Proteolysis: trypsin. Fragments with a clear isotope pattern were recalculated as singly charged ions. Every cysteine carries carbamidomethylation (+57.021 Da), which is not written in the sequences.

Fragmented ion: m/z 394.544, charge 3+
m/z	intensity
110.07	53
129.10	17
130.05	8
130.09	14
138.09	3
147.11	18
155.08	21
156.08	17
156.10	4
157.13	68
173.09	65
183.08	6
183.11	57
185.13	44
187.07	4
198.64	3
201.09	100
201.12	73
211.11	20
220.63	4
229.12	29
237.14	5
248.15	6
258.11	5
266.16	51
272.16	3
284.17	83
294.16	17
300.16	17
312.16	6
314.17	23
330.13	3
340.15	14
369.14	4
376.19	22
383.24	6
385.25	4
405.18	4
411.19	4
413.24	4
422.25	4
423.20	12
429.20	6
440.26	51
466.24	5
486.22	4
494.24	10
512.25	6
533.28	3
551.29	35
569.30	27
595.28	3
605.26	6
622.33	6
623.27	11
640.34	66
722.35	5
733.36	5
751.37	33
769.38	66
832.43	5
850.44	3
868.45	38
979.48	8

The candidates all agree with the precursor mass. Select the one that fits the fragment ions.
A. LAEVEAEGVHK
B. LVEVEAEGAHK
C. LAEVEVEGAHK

Candidate A, LAEVEAEGVHK.

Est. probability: 99%
Fragment assignments: 147.11 = y1 | 284.17 = y2 | 383.24 = y3 | 440.26 = y4 | 220.63 = y4++ | 569.30 = y5 | 640.34 = y6 | 769.38 = y7 | 868.45 = y8 | 185.13 = b2 | 314.17 = b3 | 413.24 = b4 | 129.10 = y1-H2O | 130.09 = y1-NH3 | 266.16 = y2-H2O | 422.25 = y4-H2O | 551.29 = y5-H2O | 622.33 = y6-H2O | 312.16 = y6-NH3++ | 751.37 = y7-H2O | 376.19 = y7-H2O++ | 850.44 = y8-H2O | 979.48 = y9-H2O | 157.13 = a2 | 385.25 = a4 | 173.09 = internal AE-CO | 183.08 = internal AE-H2O | 187.07 = internal EG | 201.09 = internal AE | 201.12 = internal EV-CO | 211.11 = internal EV-H2O | 229.12 = internal EV | 237.14 = internal VH | 258.11 = internal AEG | 294.16 = internal GVH | 300.16 = internal AEV | 330.13 = internal EAE | 423.20 = internal EGVH | 429.20 = internal AEVE | 110.07 = Imm-H